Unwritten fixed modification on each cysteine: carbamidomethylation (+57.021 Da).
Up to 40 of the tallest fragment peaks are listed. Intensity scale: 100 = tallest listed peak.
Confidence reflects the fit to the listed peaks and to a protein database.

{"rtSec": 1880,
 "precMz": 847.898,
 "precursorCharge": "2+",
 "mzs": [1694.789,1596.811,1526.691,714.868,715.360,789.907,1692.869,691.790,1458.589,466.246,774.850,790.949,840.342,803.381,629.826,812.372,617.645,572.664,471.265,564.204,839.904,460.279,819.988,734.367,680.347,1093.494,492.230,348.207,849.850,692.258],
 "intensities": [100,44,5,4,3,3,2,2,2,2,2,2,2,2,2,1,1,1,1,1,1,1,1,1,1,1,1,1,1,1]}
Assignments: 460.28 [y4] | 680.35 [y12^2] | 1526.69 [y13] | 812.37 [y14^2] | 564.20 [b5] | 774.85 [b14^2] | 714.87 [y13-98^2] | 803.38 [y14-18^2] | 1694.79 [prec]
Leading candidate: APS[Phospho]IDGKEELDLAEK [0.90]
Modified residues: phosphorylation on S3
Molecular formula: C69H116N17O30P
Theoretical neutral mass: 1693.7812 Da
Intensity explained: 60%
Backbone bonds with an ion: 6 of 14
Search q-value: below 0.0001
Protein: Bromodomain-containing protein 8 (BRD8, Q9H0E9)
Species: Homo sapiens
Stretches of unproven order: I4-D5, G6-D11, L12-E14

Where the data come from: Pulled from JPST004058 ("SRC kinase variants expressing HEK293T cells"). The sample comes from Homo sapiens. Conditions of this sample: strain: HEK293T; material: cell lysate; extract: TiO2 phosphopeptide enrichment. Digest: trypsin.